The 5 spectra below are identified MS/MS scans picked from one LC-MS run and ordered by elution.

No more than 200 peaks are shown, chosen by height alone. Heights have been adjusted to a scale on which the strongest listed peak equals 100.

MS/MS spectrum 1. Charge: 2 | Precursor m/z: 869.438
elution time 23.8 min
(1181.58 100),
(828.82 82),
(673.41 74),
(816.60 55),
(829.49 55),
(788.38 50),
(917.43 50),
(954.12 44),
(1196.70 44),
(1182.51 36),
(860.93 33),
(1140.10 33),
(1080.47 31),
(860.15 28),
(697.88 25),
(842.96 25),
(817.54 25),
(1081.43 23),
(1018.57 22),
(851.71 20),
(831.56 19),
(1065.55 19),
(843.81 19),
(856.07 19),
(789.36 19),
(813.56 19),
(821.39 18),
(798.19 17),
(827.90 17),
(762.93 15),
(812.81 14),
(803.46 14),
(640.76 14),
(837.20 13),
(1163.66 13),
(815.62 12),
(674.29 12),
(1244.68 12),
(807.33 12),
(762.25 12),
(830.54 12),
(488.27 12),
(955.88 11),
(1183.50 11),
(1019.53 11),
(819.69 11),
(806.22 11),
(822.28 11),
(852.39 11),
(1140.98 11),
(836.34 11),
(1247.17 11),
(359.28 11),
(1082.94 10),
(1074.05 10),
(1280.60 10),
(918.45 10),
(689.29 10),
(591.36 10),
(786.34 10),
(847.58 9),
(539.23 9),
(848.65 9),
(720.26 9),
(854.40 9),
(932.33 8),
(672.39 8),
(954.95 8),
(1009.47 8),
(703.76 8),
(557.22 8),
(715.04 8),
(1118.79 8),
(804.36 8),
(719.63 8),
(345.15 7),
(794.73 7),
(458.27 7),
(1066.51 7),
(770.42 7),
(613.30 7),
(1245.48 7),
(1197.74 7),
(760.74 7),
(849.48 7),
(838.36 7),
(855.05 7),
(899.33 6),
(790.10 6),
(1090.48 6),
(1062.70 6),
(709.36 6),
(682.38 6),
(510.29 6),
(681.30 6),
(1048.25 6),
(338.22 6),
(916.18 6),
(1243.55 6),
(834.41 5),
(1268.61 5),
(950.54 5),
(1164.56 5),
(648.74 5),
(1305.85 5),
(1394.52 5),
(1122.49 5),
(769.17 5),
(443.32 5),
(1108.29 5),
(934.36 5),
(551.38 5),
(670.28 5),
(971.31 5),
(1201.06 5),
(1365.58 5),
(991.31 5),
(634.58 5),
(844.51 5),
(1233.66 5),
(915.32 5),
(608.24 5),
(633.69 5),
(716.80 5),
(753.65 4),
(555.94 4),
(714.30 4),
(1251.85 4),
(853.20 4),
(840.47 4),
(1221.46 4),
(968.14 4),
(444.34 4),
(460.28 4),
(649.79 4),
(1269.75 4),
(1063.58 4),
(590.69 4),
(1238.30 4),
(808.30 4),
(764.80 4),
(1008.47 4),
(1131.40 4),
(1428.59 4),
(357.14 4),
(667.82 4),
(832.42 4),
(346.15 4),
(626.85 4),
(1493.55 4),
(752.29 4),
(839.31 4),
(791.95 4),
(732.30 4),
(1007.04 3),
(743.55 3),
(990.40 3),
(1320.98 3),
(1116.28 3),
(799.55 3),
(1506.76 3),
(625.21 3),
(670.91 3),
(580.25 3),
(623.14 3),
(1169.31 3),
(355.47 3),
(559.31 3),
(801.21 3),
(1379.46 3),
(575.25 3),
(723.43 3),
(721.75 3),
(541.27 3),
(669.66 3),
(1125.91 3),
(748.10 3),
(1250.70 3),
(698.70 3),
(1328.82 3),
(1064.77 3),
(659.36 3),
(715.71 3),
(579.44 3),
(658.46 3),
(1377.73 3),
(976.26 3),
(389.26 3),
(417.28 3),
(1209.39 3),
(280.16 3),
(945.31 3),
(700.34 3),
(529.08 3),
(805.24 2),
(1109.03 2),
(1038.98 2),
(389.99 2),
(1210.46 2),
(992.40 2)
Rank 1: ITENVTYEN(+0.98)GKEIAR, 99%
Modifications: deamidation on N9
Chemical formula: C74H120N20O28
Calculated monoisotopic mass: 1736.8581 Da
Marked peaks:
mz,ion
359.28,y3
458.27,b4
488.27,y4
539.23,b5-H2O
557.22,b5
591.36,y10 2+
640.76,y11 2+
673.41,y6
674.29,y6 M+1
697.88,y12 2+
770.42,y7-H2O
788.38,y7
789.36,y7 M+1
803.46,b7-H2O
821.39,b7
822.28,b7 M+1
917.43,y8
918.45,y8 M+1
932.33,b8-H2O
1065.55,b9
1066.51,b9 M+1
1080.47,y9
1081.43,y9 M+1
1122.49,b10
1181.58,y10
1182.51,y10 M+1
1280.60,y11

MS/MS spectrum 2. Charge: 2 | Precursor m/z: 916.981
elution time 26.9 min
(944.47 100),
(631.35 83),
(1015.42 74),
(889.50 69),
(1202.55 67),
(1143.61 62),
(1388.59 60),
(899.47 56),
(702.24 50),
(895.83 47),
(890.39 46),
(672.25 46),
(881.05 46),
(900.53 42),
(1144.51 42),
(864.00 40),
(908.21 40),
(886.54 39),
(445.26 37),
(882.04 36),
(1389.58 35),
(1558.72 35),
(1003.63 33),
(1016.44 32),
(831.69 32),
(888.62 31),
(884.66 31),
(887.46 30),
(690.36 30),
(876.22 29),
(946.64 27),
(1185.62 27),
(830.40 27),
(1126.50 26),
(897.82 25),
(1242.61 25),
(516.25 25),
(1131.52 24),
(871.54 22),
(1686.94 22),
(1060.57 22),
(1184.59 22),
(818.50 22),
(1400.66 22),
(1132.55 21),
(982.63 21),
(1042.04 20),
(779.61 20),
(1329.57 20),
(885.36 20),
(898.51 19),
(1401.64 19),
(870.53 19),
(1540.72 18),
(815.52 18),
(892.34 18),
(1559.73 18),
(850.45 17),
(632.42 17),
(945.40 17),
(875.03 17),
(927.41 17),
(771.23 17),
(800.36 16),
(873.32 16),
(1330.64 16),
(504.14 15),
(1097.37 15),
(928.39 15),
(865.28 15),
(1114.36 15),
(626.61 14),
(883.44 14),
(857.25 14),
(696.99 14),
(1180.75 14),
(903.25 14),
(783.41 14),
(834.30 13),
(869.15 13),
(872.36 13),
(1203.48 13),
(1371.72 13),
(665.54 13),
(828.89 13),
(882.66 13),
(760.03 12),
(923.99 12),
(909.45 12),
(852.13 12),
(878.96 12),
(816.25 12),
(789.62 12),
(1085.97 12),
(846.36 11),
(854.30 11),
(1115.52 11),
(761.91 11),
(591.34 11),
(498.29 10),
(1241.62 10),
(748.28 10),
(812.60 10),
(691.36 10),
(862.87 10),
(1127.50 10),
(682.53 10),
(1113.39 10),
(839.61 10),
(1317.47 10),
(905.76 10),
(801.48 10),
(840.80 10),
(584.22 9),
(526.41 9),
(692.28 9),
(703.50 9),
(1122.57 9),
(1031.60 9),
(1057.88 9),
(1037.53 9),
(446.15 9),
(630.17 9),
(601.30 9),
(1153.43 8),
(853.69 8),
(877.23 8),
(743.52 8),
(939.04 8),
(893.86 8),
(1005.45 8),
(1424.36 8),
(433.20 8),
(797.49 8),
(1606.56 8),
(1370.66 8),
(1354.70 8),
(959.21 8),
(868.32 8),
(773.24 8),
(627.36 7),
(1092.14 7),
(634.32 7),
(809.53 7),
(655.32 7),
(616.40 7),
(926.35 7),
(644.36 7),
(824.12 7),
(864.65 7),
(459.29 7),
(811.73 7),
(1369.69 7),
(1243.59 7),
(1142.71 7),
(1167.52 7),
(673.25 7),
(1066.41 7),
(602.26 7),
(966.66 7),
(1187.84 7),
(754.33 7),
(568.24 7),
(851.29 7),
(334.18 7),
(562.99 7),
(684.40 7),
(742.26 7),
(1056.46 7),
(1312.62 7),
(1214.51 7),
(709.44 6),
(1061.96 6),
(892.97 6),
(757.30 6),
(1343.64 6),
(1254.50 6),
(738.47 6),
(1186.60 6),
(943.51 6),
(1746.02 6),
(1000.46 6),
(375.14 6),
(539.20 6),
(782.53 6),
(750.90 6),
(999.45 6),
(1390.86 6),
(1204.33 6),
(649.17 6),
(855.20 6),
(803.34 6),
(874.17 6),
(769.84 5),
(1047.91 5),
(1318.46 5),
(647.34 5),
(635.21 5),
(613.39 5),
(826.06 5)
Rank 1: GIYVASVQAGGGAAN(+0.98)AGIQK, 98%
Modifications: deamidation on N15
Chemical formula: C79H129N23O27
Calculated monoisotopic mass: 1831.9428 Da
Marked peaks:
mz,ion
334.18,b3
433.20,b4
445.26,y4
446.15,y4 M+1
498.29,y5-H2O
504.14,b5
516.25,y5
591.34,b6
631.35,y6
632.42,y6 M+1
665.54,y15 2+
684.40,y7-H2O
690.36,b7
691.36,b7 M+1
702.24,y7
800.36,b8-H2O
818.50,b8
830.40,y9
871.54,b9-H2O
887.46,y10
888.62,y19 2+
889.50,b9
890.39,b9 M+1
908.21,precursor-H2O 2+
927.41,y11-NH3
944.47,y11
945.40,y11 M+1
1003.63,b11
1015.42,y12
1016.44,y12 M+1
1060.57,b12
1126.50,y13-NH3
1127.50,y13-NH3 M+1
1131.52,b13
1132.55,b13 M+1
1143.61,y13
1144.51,y13 M+1
1184.59,b14-H2O
1185.62,b14-NH3
1186.60,b14-NH3 M+1
1202.55,b14
1203.48,b14 M+1
1242.61,y14
1243.59,y14 M+1
1312.62,y15-NH3
1329.57,y15
1330.64,y15 M+1
1370.66,b16-H2O
1388.59,b16
1389.58,b16 M+1
1400.66,y16
1401.64,y16 M+1
1540.72,b18-H2O
1558.72,b18
1559.73,b18 M+1

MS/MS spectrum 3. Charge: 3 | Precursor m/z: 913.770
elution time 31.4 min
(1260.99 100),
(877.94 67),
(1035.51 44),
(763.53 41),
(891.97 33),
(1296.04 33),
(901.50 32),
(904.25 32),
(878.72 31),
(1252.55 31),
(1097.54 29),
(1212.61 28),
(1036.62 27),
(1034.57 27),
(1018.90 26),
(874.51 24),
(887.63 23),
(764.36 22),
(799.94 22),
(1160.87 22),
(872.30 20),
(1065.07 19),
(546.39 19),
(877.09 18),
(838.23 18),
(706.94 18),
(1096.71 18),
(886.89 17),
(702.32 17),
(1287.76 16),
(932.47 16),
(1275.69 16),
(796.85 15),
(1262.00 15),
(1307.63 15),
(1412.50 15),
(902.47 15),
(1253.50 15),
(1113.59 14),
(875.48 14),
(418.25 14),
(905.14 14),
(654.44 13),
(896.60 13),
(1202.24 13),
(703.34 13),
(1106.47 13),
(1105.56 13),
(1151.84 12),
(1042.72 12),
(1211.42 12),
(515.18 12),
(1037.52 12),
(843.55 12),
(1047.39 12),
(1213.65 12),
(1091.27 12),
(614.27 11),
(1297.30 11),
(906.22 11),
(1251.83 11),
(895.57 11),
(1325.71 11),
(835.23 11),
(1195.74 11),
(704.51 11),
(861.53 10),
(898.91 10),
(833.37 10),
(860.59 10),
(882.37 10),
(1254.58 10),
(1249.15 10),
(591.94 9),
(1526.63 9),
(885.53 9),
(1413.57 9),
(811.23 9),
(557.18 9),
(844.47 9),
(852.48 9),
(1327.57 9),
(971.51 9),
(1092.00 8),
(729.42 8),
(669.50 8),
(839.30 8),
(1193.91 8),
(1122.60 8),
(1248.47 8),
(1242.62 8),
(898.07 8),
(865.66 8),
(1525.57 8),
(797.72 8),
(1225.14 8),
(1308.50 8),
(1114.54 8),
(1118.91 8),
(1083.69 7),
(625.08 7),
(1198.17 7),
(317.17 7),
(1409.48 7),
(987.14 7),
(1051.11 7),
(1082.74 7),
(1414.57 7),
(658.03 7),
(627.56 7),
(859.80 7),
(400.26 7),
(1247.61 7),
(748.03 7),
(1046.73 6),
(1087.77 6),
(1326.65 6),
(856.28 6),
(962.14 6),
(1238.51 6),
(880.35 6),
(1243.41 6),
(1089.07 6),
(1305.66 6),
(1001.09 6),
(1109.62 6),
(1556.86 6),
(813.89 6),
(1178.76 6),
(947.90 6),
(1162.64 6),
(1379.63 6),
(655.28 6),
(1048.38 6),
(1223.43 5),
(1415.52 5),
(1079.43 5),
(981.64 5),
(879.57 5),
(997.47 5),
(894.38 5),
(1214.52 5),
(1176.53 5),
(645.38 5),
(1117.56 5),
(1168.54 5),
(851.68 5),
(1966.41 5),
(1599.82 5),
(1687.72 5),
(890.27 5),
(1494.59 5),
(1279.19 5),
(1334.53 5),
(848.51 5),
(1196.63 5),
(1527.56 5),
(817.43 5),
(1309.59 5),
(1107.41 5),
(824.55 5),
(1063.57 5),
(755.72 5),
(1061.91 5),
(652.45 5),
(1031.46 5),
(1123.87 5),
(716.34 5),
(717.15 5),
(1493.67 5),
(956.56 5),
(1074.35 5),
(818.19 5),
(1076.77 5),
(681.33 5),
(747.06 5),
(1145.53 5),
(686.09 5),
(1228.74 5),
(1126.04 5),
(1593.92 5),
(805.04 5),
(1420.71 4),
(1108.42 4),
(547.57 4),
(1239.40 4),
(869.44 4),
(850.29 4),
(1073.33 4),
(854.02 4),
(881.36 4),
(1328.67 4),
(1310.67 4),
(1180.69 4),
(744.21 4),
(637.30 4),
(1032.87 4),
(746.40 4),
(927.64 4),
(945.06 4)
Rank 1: EIKGELGEADAVLC(+57.02)M(+15.99)AC(+57.02)GDGVQTVAK via the M+2 peak, 99%
Modifications: carbamidomethylation on C14, oxidation on M15 and carbamidomethylation on C17
Chemical formula: C112H189N31O42S3
Calculated monoisotopic mass: 2736.2769 Da
Source protein: 5,10-methylenetetrahydrofolate reductase (B2M23_04860, A0AAC9QST4)
Protein's organism: Eubacterium limosum
Marked peaks:
mz,ion
317.17,y3
418.25,y4
546.39,y5
547.57,y5 M+1
557.18,b5 or b11 2+
645.38,y6
654.44,b13-H2O 2+
702.32,y7
706.94,y13 2+
763.53,y14 2+
817.43,y8
843.55,b16-H2O 2+
848.51,y16 2+
852.48,b16 2+
874.51,y9
875.48,y9 M+1
927.64,b9
932.47,b17 2+ or y18-H2O 2+
1034.57,y10
1091.27,y21 2+
1096.71,b21 2+
1105.56,y11
1113.59,b11
1114.54,b11 M+1
1160.87,b22 2+
1202.24,b23-H2O 2+
1211.42,b23 2+
1212.61,b12
1213.65,b12 M+1
1251.83,b24-H2O 2+
1252.55,y12
1253.50,y12 M+1
1260.99,b24 2+
1296.04,b25 2+
1325.71,b13
1326.65,b13 M+1
1412.50,y13
1413.57,y13 M+1

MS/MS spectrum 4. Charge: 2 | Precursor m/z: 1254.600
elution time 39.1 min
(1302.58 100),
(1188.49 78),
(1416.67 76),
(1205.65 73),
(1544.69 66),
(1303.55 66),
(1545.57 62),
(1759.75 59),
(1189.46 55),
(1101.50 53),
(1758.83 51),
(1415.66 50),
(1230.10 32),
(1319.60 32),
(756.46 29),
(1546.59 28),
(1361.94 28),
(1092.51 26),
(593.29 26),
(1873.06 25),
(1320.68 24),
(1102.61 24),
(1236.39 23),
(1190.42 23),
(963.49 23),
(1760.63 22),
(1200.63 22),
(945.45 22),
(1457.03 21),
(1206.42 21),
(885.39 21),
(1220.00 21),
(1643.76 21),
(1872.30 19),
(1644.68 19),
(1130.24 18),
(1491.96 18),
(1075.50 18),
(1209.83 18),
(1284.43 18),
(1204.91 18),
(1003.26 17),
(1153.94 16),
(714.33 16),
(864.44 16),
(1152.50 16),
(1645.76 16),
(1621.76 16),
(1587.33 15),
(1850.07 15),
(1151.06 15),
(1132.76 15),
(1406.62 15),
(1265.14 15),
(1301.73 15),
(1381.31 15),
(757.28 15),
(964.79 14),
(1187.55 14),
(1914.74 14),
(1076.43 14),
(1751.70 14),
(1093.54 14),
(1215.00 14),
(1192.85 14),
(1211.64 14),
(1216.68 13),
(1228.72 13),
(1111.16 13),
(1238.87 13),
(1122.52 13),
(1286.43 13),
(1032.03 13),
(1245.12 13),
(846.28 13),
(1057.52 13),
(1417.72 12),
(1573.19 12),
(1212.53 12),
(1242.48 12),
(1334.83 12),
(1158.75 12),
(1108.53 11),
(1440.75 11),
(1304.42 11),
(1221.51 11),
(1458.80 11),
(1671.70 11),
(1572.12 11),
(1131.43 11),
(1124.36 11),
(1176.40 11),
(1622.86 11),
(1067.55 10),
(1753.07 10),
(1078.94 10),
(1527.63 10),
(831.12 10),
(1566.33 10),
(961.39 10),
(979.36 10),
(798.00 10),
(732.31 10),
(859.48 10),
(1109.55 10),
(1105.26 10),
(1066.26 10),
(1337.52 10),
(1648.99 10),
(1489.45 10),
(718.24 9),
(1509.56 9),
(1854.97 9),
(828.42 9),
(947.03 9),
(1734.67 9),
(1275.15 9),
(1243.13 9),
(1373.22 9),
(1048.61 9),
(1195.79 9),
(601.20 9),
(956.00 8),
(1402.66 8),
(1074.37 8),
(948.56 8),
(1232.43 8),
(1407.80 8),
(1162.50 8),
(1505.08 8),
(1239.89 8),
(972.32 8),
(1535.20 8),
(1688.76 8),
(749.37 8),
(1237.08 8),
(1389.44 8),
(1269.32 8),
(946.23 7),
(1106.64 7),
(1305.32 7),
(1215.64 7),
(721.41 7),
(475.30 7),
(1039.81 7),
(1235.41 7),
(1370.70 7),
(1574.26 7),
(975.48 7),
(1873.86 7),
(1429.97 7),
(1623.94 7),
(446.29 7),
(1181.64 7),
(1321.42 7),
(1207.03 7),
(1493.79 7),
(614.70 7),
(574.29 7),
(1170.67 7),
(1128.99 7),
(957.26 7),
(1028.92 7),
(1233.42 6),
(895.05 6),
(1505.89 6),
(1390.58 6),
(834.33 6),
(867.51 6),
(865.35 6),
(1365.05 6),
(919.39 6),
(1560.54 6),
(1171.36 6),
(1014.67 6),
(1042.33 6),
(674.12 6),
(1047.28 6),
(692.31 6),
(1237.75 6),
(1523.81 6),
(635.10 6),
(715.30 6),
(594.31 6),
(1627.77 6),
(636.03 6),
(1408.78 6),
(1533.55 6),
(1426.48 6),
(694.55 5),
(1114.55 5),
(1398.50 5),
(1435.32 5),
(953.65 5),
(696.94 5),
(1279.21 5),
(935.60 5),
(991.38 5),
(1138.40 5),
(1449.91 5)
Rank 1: SNAVTYIDVELNSSEEYFEAVK via the M+1 peak, 99%
Modifications: none
Chemical formula: C111H167N25O41
Calculated monoisotopic mass: 2506.1751 Da
Source protein: 3-dehydroquinate dehydratase (aroD, A0ABT5UUH1)
Protein's organism: Eubacterium limosum
Marked peaks:
mz,ion
446.29,y4
593.29,y5
594.31,y5 M+1
721.41,a7
732.31,b7-NH3
749.37,b7
756.46,y6
757.28,y6 M+1
864.44,b8
865.35,b8 M+1
867.51,y7-H2O
885.39,y7
945.45,b9-H2O
963.49,b9
1075.50,b10-NH3
1076.43,b10-NH3 M+1
1092.51,b10
1093.54,b10 M+1
1101.50,y9
1102.61,y9 M+1
1187.55,b11-H2O
1188.49,y10
1189.46,y10 M+1
1205.65,b11
1245.12,precursor-H2O 2+
1302.58,y11
1303.55,y11 M+1
1319.60,b12
1320.68,b12 M+1
1406.62,b13
1407.80,b13 M+1
1415.66,y12
1493.79,b14
1527.63,y13-NH3
1544.69,y13
1545.57,y13 M+1
1643.76,y14
1644.68,y14 M+1
1751.70,b16
1758.83,y15
1759.75,y15 M+1

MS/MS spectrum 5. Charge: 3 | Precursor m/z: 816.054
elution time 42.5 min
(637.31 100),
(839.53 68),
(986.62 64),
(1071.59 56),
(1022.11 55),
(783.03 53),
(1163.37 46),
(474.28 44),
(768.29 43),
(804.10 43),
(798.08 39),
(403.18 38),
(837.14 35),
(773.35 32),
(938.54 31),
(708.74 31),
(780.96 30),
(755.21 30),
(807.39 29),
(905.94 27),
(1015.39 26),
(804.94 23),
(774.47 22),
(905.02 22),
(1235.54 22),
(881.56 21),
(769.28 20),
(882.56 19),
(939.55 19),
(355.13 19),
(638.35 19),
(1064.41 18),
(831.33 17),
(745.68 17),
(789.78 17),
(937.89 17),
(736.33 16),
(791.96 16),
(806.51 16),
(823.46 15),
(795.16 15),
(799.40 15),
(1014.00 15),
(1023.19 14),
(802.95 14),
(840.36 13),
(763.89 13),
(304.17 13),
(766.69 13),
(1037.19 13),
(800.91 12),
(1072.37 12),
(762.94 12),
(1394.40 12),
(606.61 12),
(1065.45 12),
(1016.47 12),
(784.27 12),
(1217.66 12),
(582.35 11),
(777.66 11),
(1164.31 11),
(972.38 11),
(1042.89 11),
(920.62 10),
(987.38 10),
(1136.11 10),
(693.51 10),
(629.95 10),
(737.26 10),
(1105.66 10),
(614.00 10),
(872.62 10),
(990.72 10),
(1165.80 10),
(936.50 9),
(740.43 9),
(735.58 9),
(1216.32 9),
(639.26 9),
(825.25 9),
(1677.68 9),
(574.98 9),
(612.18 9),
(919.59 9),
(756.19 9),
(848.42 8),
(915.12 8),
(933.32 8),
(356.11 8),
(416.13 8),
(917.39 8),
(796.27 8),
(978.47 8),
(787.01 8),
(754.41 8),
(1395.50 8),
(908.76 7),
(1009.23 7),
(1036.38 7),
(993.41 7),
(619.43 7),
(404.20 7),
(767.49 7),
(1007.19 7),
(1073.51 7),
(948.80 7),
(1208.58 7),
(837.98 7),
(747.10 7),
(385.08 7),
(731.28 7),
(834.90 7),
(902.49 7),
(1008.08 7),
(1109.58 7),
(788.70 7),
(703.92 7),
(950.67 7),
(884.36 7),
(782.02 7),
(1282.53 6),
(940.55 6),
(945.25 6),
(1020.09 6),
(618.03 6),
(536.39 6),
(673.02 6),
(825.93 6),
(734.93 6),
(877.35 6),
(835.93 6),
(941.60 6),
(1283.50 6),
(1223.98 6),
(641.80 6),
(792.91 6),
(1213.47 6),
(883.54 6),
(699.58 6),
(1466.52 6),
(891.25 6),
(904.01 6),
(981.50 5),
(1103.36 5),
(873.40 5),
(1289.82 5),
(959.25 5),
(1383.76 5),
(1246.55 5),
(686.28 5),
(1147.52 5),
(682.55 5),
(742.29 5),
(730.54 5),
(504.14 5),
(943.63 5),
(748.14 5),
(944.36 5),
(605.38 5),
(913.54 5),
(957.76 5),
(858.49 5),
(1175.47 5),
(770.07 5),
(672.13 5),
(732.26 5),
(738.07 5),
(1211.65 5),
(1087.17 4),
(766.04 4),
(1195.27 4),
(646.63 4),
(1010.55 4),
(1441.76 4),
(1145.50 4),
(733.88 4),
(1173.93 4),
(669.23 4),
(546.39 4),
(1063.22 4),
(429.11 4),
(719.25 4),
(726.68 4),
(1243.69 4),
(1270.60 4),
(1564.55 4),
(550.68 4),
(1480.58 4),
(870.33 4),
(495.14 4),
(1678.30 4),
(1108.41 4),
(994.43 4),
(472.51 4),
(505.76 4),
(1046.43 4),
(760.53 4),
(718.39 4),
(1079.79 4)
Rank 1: SNDVEDIYQVAC(+57.02)LGLMYAVER via the M+1 peak, 99%
Modifications: carbamidomethylation on C12
Chemical formula: C105H165N27O36S2
Calculated monoisotopic mass: 2444.1352 Da
Source protein: RNA polymerase subunit sigma-70 (B2M23_11790, A0AAC9QV96)
Protein's organism: Eubacterium limosum
Marked peaks:
mz,ion
304.17,y2
403.18,y3
404.20,y3 M+1
416.13,b4
474.28,y4
582.35,b10 2+
606.61,y10 2+
637.31,y5
638.35,y5 M+1
641.80,y11 2+
755.21,y13 2+ or b7-H2O
768.29,y6
769.28,y6 M+1
773.35,b7
783.03,b14 2+
837.14,y14 2+
839.53,b15 2+
881.56,y7
905.02,b16 2+
936.50,b8
938.54,y8
939.55,y8 M+1
986.62,b17 2+
1015.39,y17 2+
1022.11,b18 2+
1046.43,b9-H2O
1064.41,b9
1065.45,b9 M+1
1071.59,b19 2+
1136.11,b20 2+
1145.50,b10-H2O
1163.37,b10
1164.31,b10 M+1
1211.65,y10
1282.53,y11
1283.50,y11 M+1
1677.68,b15

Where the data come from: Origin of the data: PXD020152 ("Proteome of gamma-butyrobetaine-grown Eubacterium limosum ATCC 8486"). Taxon: Eubacterium limosum. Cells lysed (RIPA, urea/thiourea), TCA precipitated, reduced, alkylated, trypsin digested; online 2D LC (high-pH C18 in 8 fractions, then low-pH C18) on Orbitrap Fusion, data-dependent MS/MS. Peptides were produced with trypsin as the protease. Mass spectrometer: Orbitrap Fusion. The fragment scans are low resolution (about ±0.5 m/z).